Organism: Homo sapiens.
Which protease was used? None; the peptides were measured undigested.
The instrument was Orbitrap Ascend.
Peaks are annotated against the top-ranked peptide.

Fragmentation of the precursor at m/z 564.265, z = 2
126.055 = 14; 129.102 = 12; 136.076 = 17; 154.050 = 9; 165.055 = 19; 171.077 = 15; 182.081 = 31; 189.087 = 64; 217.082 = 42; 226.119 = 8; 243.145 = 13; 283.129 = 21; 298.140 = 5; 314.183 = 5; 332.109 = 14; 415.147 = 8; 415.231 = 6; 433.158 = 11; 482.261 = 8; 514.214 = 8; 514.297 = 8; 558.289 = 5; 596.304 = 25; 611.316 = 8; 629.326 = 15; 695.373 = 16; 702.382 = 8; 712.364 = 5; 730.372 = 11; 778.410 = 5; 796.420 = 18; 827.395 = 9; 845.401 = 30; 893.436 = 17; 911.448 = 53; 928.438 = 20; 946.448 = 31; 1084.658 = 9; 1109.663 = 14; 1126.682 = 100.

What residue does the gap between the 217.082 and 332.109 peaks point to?
Spacing 115.027 -> aspartate (D), residue mass 115.027.

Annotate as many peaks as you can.
136.076,imm Y
182.081,y1
189.087,a2
217.082,b2
243.145,NK internal
283.129,y2
314.183,NKA internal
332.109,b3
415.147,b4-H2O
415.231,NKAT internal
433.158,b4
482.261,y4
514.214,b5-H2O
596.304,y5
695.373,y6
778.410,y7-H2O
796.420,y7
827.395,b8-H2O
845.401,b8
893.436,y8-H2O
911.448,y8
928.438,b9-H2O
946.448,b9

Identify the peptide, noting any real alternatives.
SEDTVNKATY
Match confidence: 0.99

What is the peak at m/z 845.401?
The signal at m/z 845.401 is annotated b8: the first 8 residues (SEDTVNKA), charge 1+.

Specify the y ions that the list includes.
y1, y2, y4, y5, y6, y7 and y8.

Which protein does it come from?
Breast cancer type 1 susceptibility protein (BRCA1, P38398), residues 187 to 196.